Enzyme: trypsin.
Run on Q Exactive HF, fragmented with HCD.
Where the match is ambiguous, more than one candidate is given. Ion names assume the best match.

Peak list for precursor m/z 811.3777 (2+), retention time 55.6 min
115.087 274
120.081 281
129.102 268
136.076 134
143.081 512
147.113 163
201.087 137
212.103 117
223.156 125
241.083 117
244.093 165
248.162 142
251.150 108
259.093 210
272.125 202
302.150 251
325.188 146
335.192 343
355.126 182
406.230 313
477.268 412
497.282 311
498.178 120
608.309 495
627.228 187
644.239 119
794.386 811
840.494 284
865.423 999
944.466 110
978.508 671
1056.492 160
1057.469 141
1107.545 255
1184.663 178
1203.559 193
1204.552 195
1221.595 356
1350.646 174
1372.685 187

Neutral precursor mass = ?
1620.741 Da, which is the difference m/z − 1.00728 multiplied by 2.

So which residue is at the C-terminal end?
K, that is, lysine.

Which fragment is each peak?
y8: 865.423
y7: 794.386
y9: 978.508
b2: 143.081
y6: 608.309
y5: 477.268
y11: 1221.595
y3: 335.192
y4: 406.230
a2: 115.087
y1-H2O: 129.102
y10: 1107.545
internal EE: 259.093
b3: 272.125
b6-NH3: 627.228
y12: 1350.646
internal EN: 244.093
y1: 147.113
y2: 248.162
internal AE: 201.087
internal EE-H2O: 241.083

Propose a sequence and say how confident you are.
AAEENELAWMAASTK
Est. probability: 99%
Close rivals: n/a

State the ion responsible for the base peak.
The annotation at m/z 865.423 is y8, which stands for the last 8 residues (AWMAASTK), charge 1+.

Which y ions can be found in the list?
y1, y2, y3, y4, y5, y6, y7, y8, y9, y10, y11 and y12.

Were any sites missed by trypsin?
No, none.

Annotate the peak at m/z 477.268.
m/z 477.268 corresponds to y5, i.e. the last 5 residues (AASTK), charge 1+.